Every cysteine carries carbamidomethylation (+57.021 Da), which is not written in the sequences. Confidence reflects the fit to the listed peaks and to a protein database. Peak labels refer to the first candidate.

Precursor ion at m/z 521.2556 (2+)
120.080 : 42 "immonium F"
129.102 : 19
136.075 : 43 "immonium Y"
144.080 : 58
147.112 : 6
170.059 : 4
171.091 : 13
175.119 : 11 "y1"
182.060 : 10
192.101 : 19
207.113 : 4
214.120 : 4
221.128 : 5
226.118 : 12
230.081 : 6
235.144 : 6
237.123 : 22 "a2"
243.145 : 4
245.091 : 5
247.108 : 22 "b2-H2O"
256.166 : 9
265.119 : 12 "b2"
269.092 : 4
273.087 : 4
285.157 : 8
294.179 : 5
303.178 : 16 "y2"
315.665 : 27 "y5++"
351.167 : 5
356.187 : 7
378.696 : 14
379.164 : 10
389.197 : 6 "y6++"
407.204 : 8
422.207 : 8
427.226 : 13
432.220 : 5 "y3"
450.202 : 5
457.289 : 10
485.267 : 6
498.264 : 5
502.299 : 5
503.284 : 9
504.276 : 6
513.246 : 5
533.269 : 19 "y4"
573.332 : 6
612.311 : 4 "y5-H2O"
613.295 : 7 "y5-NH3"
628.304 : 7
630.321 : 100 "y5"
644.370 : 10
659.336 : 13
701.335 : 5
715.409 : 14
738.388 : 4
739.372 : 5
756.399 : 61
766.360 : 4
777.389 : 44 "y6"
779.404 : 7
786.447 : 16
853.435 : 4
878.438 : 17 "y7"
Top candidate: YTFPTEQR
Estimated probability: 99%
Modifications: none; Chemical formula: C47H68N12O15; Error: +3.8 ppm; Share of listed intensity explained: 46%; Bonds covered: 7 of 7; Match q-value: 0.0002

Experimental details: This one is from Mus musculus. Conditions of this sample: material: liver; extract: carbamyl-lysine peptide immunoenrichment. The proteins were cleaved with trypsin. Instrument and fragmentation method: Orbitrap Fusion Lumos, HCD.